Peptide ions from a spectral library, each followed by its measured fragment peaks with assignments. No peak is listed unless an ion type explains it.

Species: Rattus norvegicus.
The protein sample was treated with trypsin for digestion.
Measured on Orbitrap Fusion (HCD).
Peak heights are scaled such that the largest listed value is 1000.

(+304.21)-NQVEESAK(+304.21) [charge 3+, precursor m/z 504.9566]
159.077 <42> int. SA / 201.124 <32> int. VE-CO / 229.119 <33> int. VE / 231.098 <34> int. EE-CO / 241.082 <96> int. EE-H2O / 259.093 <57> int. EE /
305.215 <160> intact tag / 391.263 <36> a1 / 419.258 <452> b1 / 451.321 <527> y1 / 519.322 <156> a2 / 522.358 <208> y2 /
530.291 <34> b2-NH3 / 547.317 <1000> b2 / 609.390 <162> y3 / 618.390 <85> a3 / 646.386 <177> b3 / 720.422 <30> y4-H2O /
738.433 <68> y4 / 747.432 <10> a4 / 775.429 <108> b4 / 849.465 <13> y5-H2O / 867.474 <35> y5
Estimated probability: 0.99

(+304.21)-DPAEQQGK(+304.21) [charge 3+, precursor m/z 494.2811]
141.102 <26> int. PA-CO / 169.097 <34> int. PA / 201.087 <13> int. AE / 226.164 <69> y1++ / 240.098 <228> int. EQ-H2O / 254.675 <33> y2++ /
257.125 <12> int. QQ / 258.109 <25> int. EQ / 298.141 <13> int. PAE / 305.215 <170> intact tag / 392.247 <26> a1 / 420.242 <1000> b1 /
451.321 <200> y1 / 508.343 <526> y2 / 517.295 <346> b2 / 560.338 <165> a3 / 588.333 <486> b3 / 619.375 <111> y3-NH3 /
636.402 <100> y3 / 689.380 <76> a4 / 717.375 <182> b4 / 747.433 <28> y4-NH3
Estimated probability: 0.99